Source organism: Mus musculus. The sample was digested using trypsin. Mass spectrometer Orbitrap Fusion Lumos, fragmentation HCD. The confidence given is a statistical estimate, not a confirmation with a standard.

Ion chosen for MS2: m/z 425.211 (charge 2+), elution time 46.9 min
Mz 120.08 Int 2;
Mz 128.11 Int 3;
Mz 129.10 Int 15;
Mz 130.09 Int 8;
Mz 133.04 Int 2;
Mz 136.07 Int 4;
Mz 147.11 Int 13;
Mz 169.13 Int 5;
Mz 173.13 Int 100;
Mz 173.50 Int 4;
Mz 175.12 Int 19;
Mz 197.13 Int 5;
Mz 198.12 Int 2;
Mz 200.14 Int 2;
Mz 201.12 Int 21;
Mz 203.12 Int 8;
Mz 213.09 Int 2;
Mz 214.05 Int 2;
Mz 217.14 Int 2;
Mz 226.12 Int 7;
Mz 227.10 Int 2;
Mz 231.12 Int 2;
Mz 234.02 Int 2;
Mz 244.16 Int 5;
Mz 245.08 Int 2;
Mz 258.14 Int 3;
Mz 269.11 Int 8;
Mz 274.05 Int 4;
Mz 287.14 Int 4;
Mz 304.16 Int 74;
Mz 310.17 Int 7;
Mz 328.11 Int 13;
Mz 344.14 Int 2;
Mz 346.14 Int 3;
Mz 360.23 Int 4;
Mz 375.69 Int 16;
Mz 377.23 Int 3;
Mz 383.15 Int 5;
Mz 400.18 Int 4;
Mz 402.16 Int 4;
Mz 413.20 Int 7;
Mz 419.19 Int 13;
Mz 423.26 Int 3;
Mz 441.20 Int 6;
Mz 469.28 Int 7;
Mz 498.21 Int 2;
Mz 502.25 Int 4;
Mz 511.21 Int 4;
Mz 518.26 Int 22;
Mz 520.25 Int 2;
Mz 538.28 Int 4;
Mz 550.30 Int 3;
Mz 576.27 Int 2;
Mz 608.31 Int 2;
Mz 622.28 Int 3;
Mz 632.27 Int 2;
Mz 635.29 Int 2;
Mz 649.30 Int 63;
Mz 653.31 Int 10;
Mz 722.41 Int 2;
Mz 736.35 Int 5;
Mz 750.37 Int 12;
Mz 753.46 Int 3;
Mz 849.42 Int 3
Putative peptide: SLMVDER
Probability: 0.99
Modifications: none | Theoretical neutral mass: 848.4062 Da | Intensity explained: 59% | Protein: Amyloid beta A4 precursor protein-binding family B member 1-interacting protein (Apbb1ip, Q8R5A3) | Protein positions: 194-200 | Species: Mus musculus
Annotation:
ion	m/z
a2	173.13
y1	175.12
b2	201.12
int MV-28	203.12
int MV	231.12
int DE	245.08
y2-17	287.14
y2	304.16
int VDE	344.14
int MVD	346.14
y3-17	402.16
y3	419.19
y4	518.26
y5-17	632.27
y5	649.30
Another precursor seems to contribute: VPDDIYK [z=2] - y1 147.11, b2 197.13, y2 310.17, y3 423.26, y4 538.28, y5 653.31, y6 750.37